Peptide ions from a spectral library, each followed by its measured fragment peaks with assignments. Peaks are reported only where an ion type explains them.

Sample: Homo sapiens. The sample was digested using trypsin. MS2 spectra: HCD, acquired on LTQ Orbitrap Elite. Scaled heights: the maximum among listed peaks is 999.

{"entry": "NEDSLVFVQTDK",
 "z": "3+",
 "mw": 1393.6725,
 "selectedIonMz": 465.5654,
 "masses": [120.081, 129.102, 130.086, 147.113, 183.112, 201.124, 203.066, 216.097, 219.149, 226.083, 228.134, 244.093, 247.142, 262.140, 298.138, 316.152, 342.093, 359.117, 363.186, 375.203, 428.139, 446.150, 473.236, 474.220, 491.245, 531.237, 541.223, 542.213, 559.231, 590.313, 658.299, 737.382, 836.448],
 "heights": [999, 201, 81, 150, 32, 35, 30, 93, 177, 37, 73, 218, 42, 119, 69, 30, 46, 92, 249, 44, 244, 194, 166, 278, 245, 74, 110, 48, 59, 318, 44, 374, 32],
 "ion": ["Imm-F", "y1-H2O", "y1-NH3", "y1", "internal SL-H2O", "internal SL", "internal DS", "a2", "internal VF-CO", "b2-H2O", "internal VQ", "b2", "internal VF", "y2", "internal DSL-H2O", "internal DSL", "b3-NH3", "b3", "y3", "internal FVQ", "b4-H2O", "b4", "y4-H2O", "y4-NH3", "y4", "a5", "b5-H2O", "b5-NH3", "b5", "y5", "b6", "y6", "y7"]}
Match confidence: very strong, 99%

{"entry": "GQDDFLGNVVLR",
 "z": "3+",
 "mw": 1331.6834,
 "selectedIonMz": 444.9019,
 "masses": [120.080, 169.061, 172.071, 175.118, 186.087, 271.140, 271.176, 288.203, 387.271, 486.338, 546.177, 563.204, 640.373, 657.402],
 "heights": [613, 194, 365, 441, 229, 189, 152, 698, 999, 281, 158, 265, 495, 752],
 "ion": ["Imm-F", "b2-NH3", "internal GN", "y1", "b2", "internal GNV", "y2-NH3", "y2", "y3", "y4", "b5-NH3", "b5", "y6-NH3", "y6"]}
Match confidence: very strong, 99%